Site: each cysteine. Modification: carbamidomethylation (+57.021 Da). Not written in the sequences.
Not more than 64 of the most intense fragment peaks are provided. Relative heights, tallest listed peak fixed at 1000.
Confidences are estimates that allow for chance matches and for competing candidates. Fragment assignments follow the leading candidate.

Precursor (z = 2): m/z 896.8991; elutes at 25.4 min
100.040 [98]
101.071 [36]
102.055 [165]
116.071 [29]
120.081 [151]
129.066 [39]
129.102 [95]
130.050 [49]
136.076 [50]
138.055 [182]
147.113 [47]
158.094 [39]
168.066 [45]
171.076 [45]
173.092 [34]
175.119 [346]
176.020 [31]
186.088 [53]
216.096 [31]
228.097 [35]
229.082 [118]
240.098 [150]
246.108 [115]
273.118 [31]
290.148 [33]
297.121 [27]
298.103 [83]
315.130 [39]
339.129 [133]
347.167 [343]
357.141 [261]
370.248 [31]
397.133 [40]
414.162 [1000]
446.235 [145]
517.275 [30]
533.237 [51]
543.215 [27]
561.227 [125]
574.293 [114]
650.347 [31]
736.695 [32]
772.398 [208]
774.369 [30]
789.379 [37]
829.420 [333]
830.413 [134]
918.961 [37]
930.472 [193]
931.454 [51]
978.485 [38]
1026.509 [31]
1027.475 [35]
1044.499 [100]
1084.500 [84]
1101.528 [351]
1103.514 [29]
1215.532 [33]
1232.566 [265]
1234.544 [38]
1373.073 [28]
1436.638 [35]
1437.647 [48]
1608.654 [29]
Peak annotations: 100.040 (b1); 101.071 (imm(Q)); 102.055 (imm(E)); 120.081 (imm(F)); 129.066 (int. GA); 158.094 (y1-NH3); 175.119 (y1); 186.088 (int. QG); 216.096 (int. NT); 229.082 (b2); 273.118 (y2-NH3); 290.148 (y2); 297.121 (int. EQG-H2O); 315.130 (int. EQG); 339.129 (b3-H2O); 347.167 (y3); 357.141 (b3); 397.133 (b4-NH3); 414.162 (b4); 446.235 (y4); 517.275 (y5); 533.237 (a5); 543.215 (b5-H2O); 561.227 (b5); 574.293 (y6); 772.398 (y8); 829.420 (y9); 930.472 (y10); 1026.509 (y11-H2O); 1027.475 (y11-NH3); 1044.499 (y11); 1084.500 (y12-NH3); 1101.528 (y12); 1215.532 (y13-NH3); 1232.566 (y13); 1436.638 (y15); 1437.647 (y15 13C)
Candidate: (ac)-GEQGFMGNTGPTGAVGDR - near certain, 99%
Monoisotopic mass: 1791.7846 Da | Error: -0.5 ppm | Explained intensity: 77% | From protein: Collagen alpha-2(IV) chain (COL4A2, P08572) | Position in protein: 1350-1367 | Measured neutral mass: 1791.784 Da

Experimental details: Sample species: Homo sapiens. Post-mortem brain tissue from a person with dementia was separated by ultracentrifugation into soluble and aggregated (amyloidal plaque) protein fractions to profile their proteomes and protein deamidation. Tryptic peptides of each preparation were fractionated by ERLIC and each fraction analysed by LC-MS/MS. The sample: run type: fraction series; material: post-mortem brain tissue; clinical group: dementia; fraction: ERLIC fraction 14. The peptides come from proteins digested with trypsin. Fragmented by HCD.